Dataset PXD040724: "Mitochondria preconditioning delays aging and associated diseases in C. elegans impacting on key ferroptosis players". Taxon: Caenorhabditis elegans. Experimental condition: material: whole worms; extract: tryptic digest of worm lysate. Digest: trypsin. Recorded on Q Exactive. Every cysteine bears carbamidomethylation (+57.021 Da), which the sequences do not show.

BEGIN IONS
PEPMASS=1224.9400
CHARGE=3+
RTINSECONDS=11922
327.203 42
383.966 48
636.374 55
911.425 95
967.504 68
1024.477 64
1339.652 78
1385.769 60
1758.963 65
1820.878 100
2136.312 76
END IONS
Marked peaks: 327.203 (b3) | 911.425 (y8) | 1024.477 (y9) | 1339.652 (b13) | 1820.878 (y17)
Assignment: VVQWLGEQAEAAGVEVWPEIAASEVLYNEDGSVK (confidence 60%)
Observed mass: 3671.798 Da